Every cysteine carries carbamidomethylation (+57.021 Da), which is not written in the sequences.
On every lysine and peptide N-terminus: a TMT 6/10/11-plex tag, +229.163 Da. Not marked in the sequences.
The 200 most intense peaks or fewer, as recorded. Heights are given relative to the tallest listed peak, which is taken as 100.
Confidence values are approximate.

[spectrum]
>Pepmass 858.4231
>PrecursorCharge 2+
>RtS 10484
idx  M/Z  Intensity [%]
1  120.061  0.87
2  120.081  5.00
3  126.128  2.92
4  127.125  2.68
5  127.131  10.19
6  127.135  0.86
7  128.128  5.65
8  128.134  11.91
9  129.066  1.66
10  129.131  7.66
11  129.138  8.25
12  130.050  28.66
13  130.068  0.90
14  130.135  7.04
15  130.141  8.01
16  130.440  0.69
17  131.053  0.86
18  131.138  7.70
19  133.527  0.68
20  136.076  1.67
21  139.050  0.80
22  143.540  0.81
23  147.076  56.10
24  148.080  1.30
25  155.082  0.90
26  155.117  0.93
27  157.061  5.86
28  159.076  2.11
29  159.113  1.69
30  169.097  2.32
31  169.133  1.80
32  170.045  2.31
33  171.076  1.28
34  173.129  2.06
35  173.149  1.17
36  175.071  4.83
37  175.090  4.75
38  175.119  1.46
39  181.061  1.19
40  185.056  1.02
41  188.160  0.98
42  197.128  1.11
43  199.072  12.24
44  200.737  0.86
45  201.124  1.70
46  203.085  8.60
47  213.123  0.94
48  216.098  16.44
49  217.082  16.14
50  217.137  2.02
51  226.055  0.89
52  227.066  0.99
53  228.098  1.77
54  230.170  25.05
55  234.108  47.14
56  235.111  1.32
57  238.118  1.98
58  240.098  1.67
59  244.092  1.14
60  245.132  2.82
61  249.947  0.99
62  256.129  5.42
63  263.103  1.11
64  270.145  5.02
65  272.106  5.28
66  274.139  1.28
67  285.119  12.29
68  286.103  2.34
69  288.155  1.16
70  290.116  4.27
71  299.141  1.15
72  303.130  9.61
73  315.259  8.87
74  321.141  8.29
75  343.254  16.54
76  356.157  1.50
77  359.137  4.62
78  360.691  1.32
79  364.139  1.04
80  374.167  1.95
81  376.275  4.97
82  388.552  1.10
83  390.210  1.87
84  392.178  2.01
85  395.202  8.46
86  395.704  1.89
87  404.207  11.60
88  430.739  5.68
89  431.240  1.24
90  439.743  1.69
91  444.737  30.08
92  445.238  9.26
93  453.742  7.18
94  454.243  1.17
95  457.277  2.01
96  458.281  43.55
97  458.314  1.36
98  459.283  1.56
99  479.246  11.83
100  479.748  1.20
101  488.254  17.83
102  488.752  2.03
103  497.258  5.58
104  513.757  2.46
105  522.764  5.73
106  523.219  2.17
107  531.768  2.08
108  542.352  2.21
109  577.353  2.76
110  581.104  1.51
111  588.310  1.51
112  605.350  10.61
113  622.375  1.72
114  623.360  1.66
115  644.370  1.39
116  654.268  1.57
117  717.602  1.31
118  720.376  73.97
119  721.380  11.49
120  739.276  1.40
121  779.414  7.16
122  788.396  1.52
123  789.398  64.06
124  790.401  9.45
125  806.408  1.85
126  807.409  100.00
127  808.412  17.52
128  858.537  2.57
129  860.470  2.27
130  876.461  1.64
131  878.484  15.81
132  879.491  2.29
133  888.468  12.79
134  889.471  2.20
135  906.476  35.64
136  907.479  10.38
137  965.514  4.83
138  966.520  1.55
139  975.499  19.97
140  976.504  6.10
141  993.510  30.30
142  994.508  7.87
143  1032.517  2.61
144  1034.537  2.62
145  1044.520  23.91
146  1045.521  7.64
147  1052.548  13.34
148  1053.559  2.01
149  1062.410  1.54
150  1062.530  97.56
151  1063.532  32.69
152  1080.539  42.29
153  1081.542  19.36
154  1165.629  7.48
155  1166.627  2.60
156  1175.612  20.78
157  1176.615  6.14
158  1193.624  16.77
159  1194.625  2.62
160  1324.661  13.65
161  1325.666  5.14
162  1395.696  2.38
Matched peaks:
ion	m/z
immonium F	120.081
tag reporter	126.128
tag reporter	127.125
tag reporter	127.131
tag reporter	127.135
tag reporter	128.128
tag reporter	128.134
y(1)-H2O	129.066
tag reporter	129.131
tag reporter	129.138
tag reporter	130.135
tag reporter	130.141
tag reporter	131.138
y(1)	147.076
y(1) M+1	148.080
SS-H2O internal	157.061
AS internal	159.076
SI-CO internal	173.129
SS internal	175.071
MA-CO internal	175.090
SI internal	201.124
MA internal	203.085
y(2)-H2O	216.098
y(2)-NH3	217.082
IM-CO internal	217.137
cleaved tag	230.170
y(2)	234.108
y(2) M+1	235.111
IM internal	245.132
SVS-H2O internal	256.129
DF internal	263.103
SSI-H2O internal	270.145
MAS-H2O internal	272.106
SVS internal	274.139
SSI internal	288.155
MAS internal	290.116
y(3)-H2O	303.130
a(1)	315.259
y(3)	321.141
b(1)	343.254
y(4)-H2O	374.167
y(4)	392.178
b(2)	458.281
b(2) M+1	459.283
y(5)	523.219
a(3)	577.353
b(3)	605.350
b(4)	720.376
b(4) M+1	721.380
a(5)	779.414
b(5)-H2O	789.398
b(5)-H2O M+1	790.401
b(5)	807.409
b(5) M+1	808.412
a(6)	878.484
a(6) M+1	879.491
b(6)-H2O	888.468
b(6)-H2O M+1	889.471
b(6)	906.476
b(6) M+1	907.479
a(7)	965.514
a(7) M+1	966.520
b(7)-H2O	975.499
b(7)-H2O M+1	976.504
b(7)	993.510
b(7) M+1	994.508
a(8)	1052.548
a(8) M+1	1053.559
b(8)-H2O	1062.530
b(8)-H2O M+1	1063.532
b(8)	1080.539
b(8) M+1	1081.542
a(9)	1165.629
a(9) M+1	1166.627
b(9)-H2O	1175.612
b(9)-H2O M+1	1176.615
b(9)	1193.624
b(9) M+1	1194.625
b(10)	1324.661
b(10) M+1	1325.666
b(11)	1395.696
Candidate sequences:
#1 IDFDSVSSIMASSQ (0.99)
Molecular formula: C70[13C]4H119N16[15N]O27S
Mass error: +1.7 ppm
Cleavages seen: 13 of 13
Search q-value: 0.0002
Residues whose order the peaks leave open: none

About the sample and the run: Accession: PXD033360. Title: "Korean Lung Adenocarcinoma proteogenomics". The sample was obtained from Homo sapiens. Digestion enzyme: trypsin. Acquired on Q Exactive with HCD.